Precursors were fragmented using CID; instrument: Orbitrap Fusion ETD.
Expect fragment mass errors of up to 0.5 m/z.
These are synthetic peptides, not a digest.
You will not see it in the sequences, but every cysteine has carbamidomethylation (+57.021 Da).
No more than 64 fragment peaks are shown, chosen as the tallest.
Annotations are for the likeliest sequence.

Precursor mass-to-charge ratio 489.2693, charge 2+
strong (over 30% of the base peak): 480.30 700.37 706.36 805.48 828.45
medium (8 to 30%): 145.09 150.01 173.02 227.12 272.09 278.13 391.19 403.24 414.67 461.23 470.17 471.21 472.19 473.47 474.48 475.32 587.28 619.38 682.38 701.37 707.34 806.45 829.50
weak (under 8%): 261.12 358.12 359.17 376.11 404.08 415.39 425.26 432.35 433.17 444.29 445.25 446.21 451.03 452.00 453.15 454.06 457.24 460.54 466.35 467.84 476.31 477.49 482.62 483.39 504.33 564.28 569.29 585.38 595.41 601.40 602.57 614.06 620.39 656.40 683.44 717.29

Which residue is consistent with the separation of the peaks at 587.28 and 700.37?
Peak-to-peak difference 113.09; matches leucine or isoleucine (L/I), residue mass 113.08.

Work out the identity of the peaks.
145.09 = a2, 150.01 = y1, 173.02 = b2, 261.12 = y2-NH3, 272.09 = b3, 278.13 = y2, 359.17 = b4, 391.19 = y3, 403.24 = y7 2+, 446.21 = a5, 480.30 = precursor-H2O 2+, 504.33 = y4, 569.29 = b6-H2O, 587.28 = b6, 601.40 = y5-H2O, 619.38 = y5, 620.39 = y5 iso1, 682.38 = b7-H2O, 683.44 = b7-H2O iso1, 700.37 = b7, 701.37 = b7 iso1, 706.36 = y6, 707.34 = y6 iso1, 805.48 = y7, 806.45 = y7 iso1, 828.45 = b8, 829.50 = b8 iso1

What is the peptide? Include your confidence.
{"TAVSDILKM": "99%"}

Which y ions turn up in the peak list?
y1, y2, y3, y4, y5, y6 and y7.

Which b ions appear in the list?
b2, b3, b4, b6, b7 and b8.

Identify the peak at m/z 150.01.
The peak at m/z 150.01 is y1: the last residue (M), charge 1+.